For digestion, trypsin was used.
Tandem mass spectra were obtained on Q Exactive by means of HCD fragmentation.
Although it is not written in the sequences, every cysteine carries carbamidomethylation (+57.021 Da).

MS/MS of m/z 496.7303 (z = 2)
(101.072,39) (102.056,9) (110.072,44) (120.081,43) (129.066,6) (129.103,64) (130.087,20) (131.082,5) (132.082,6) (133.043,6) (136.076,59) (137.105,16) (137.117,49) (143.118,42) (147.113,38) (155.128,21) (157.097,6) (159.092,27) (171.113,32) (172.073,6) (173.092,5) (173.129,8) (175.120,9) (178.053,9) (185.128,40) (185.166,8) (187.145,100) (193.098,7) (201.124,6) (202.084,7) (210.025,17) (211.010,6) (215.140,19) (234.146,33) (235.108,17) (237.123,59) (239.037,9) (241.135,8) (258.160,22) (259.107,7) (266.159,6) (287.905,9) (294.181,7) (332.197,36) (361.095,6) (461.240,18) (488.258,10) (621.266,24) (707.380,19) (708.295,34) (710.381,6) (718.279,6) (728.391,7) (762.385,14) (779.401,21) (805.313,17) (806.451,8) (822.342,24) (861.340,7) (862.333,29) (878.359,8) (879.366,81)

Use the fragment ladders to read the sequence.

The 2+ precursor at m/z 496.7303 corresponds to a neutral mass of 991.446 Da.

y fragments, read from the C-terminus, starting with one water and one proton (19.018):
y1 185.128: +166.110 = R(+10.01)
y2 332.197: +147.069 = F
y3 461.240: +129.043 = E
y4 621.266: +160.026 = C(+57.02)
y5 708.295: +87.029 = S
y6 822.342: +114.047 = N
y7 879.366: +57.024 = G
From the final y ion to the full peptide (MH+): 113.09 = L/I

The spectrum is assigned to LGNSCEFR[Label:13C(6)15N(4)], calculated mass 991.442 Da. The mass differences alone cannot distinguish L from I.

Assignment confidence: 99%
Labelled peaks:
| m/z | ion |
|---|---|
| 102.056 | immonium E |
| 120.081 | immonium F |
| 133.043 | immonium C(cam) |
| 143.118 | a2+ |
| 171.113 | b2+ |
| 185.128 | y1+ |
| 332.197 | y2+ |
| 461.240 | y3+ |
| 621.266 | y4+ |
| 708.295 | y5+ |
| 805.313 | y6-NH3+ |
| 822.342 | y6+ |
| 861.340 | y7-H2O+ |
| 862.333 | y7-NH3+ |
| 879.366 | y7+ |